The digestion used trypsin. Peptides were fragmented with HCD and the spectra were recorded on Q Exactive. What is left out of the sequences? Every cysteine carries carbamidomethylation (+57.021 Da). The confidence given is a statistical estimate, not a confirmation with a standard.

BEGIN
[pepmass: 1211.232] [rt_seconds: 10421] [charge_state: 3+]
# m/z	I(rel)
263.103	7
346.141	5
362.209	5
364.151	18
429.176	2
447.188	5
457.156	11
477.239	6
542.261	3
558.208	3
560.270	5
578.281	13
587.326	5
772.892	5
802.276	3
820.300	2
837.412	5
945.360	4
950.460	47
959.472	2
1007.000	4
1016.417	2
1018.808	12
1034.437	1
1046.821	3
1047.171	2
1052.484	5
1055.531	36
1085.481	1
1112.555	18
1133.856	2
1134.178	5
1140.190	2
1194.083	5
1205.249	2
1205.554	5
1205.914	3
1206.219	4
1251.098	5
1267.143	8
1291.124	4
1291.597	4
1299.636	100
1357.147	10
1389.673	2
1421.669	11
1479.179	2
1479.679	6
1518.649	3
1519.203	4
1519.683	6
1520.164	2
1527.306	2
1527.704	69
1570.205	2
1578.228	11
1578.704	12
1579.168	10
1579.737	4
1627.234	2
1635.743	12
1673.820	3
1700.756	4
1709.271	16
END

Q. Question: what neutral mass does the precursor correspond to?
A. 3630.674 Da; that is (m/z − 1.00728) times 3.

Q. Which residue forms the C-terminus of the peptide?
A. Glycine (G).

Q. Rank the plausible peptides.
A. TIFDTPDEDPNYNPLPEERPGGFAWGEGQRLGG
Confidence: 99%

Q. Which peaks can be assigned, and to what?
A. 263.103 [int. FD], 346.141 [int. FDT-H2O], 362.209 [b3], 364.151 [int. FDT], 457.156 [int. PDED], 477.239 [b4], 560.270 [b5-H2O], 578.281 [b5], 587.326 [y6], 772.892 [y15 2+], 837.412 [y16 2+], 950.460 [y18 2+], 959.472 [y9], 1007.000 [y19 2+], 1016.417 [b9-H2O], 1034.437 [b9], 1055.531 [y20 2+], 1112.555 [y21 2+], 1194.083 [y22 2+], 1205.554 [p-NH3 3+], 1251.098 [y23 2+], 1291.124 [y24-NH3 2+], 1299.636 [y24 2+], 1357.147 [y25 2+], 1421.669 [y26 2+], 1479.179 [y27 2+], 1519.203 [y28-NH3 2+], 1527.704 [y28 2+], 1578.228 [y29 2+], 1627.234 [y30-NH3 2+], 1635.743 [y30 2+], 1673.820 [y16], 1700.756 [y31-NH3 2+], 1709.271 [y31 2+]

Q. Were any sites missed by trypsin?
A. The peptide has 1, after R30.

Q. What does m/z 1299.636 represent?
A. m/z 1299.636, ion y24 2+, the last 24 residues (PNYNPLPEERPGGFAWGEGQRLGG), charge 2+.

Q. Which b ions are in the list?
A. b3, b4, b5 and b9.

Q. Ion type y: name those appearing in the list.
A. y6, y9, y15, y16, y18, y19, y20, y21, y22, y23, y24, y25, y26, y27, y28, y29, y30 and y31.